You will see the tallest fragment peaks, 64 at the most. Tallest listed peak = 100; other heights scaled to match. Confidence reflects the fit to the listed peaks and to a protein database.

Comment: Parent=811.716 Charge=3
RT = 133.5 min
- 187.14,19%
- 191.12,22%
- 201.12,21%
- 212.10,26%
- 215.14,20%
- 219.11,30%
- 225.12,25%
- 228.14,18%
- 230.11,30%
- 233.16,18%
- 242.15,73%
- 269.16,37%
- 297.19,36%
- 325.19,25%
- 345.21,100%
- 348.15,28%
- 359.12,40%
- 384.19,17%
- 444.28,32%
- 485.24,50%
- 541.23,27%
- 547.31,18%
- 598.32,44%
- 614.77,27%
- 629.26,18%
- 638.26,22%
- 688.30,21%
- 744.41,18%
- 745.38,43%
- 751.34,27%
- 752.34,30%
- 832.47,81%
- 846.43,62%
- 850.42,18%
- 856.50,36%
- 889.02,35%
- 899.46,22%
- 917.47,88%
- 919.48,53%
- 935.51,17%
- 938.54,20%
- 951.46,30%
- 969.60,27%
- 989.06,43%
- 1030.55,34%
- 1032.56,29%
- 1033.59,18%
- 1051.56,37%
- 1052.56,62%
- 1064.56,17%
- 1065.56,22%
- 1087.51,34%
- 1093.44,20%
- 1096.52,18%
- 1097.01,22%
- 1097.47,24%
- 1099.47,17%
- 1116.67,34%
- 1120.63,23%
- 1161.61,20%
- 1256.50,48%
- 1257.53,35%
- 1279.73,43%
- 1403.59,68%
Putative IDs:
1. LQEGYDHSYYFIATFITDHI 99%
Mods: none; Monoisotopic mass: 2432.1325 Da; Order not fixed by the main ion series: L1-Q2, E3-Y9, H19-I20
Peak labels: y2 at 269.16, y3 at 384.19, y4 at 485.24, y5 at 598.32, y6 at 745.38, y7 at 846.43, y8 at 917.47, y9 at 1030.55, y18++ at 1096.52, b2 at 242.15, b9 at 1093.44, b10 at 1256.50, b11 at 1403.59, y8-H2O at 899.46, y18-H2O++ at 1087.51, b2-NH3 at 225.12, b6-H2O at 688.30

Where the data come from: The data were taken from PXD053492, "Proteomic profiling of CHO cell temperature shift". The sample was obtained from Cricetulus griseus. Recorded for this sample: strain: CHO-K1 (monoclonal antibody producing); material: cells; medium: SFM-II; treatment: 37 °C (no shift). The digestion used trypsin. Acquired on Orbitrap Eclipse with HCD.